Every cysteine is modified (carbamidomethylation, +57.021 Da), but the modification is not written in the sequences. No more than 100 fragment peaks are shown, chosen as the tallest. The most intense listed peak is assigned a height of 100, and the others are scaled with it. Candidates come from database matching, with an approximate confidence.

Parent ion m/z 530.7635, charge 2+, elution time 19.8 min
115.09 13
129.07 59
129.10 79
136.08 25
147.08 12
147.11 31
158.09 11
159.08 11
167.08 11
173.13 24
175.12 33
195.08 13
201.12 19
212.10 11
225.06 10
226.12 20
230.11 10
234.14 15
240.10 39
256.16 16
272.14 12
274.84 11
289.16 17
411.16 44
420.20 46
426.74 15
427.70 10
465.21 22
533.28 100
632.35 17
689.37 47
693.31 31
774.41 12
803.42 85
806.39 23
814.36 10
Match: EQNGVLMNR 0.99
Modifications: none; Chemical formula: C42H73N15O15S; Calculated monoisotopic mass: 1059.5131 Da; Share of listed intensity explained: 48%; Backbone bonds with an ion: 7 of 8; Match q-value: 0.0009; Neutral mass: 1059.512 Da; Order not shown by the fragments: E1-Q2
Fragment matches:
- 533.28: y4
- 803.42: y7
- 689.37: y6
- 420.20: y3
- 411.16: b4-H2O
- 240.10: b2-H2O
- 175.12: y1
- 632.35: y5
- 289.16: y2
- 272.14: y2-NH3
- 158.09: y1-NH3
- 230.11: a2

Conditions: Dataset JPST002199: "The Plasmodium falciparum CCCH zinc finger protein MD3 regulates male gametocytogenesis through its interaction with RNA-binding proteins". Sample conditions: organism: Plasmodium falciparum. The peptides result from digestion with trypsin. The spectra were recorded with HCD fragmentation.